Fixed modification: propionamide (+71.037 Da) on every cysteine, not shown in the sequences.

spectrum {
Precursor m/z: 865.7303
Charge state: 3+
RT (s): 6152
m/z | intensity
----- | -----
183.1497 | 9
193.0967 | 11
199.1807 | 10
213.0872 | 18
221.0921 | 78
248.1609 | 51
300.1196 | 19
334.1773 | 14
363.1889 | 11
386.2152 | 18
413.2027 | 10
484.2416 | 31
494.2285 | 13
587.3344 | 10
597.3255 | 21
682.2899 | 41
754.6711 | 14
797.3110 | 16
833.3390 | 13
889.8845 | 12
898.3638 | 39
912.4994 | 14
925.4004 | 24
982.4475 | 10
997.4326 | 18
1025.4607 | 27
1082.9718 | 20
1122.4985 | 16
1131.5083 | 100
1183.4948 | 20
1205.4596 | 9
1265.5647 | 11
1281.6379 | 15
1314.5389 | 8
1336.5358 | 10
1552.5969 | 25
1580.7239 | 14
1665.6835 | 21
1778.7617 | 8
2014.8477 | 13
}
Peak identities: 1131.5083 (y21++), 221.0921 (b2), 248.1609 (y2), 682.2899 (y6), 898.3638 (y8), 484.2416 (internal PDSLA), 1025.4607 (y19++), 1552.5969 (y14), 925.4004 (y17++), 597.3255 (internal PDSLAI), 1665.6835 (y15), 1082.9718 (y20++), 1183.4948 (y11), 300.1196 (internal PDS), 997.4326 (y9), 213.0872 (internal PD), 1122.4985 (y21-H2O++), 797.3110 (y7), 1281.6379 (b12), 1580.7239 (b15-H2O), 334.1773 (b3), 754.6711 (y21+++), 833.3390 (y15++), 494.2285 (y4), 889.8845 (y16++), 363.1889 (y3), 193.0967 (a2), 413.2027 (internal LPDS), 1778.7617 (y16), 1314.5389 (y12)
Sequences that fit: {"YGLPDSLAILSEMGEVTDGMMDTK with a sodium ion in place of a proton (+21.982 Da) (unlocalised)": "90%"}
Taxon: Homo sapiens
Measured neutral mass: 2594.169 Da

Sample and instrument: The origin of the sample is Homo sapiens. Conditions of this sample: material: anti-Flag immunoprecipitate from whole-cell lysate; extract: Flag affinity pull-down, SDS-PAGE gel bands. Enzyme used for proteolysis: trypsin. Precursors were fragmented using HCD; instrument: Q Exactive HF.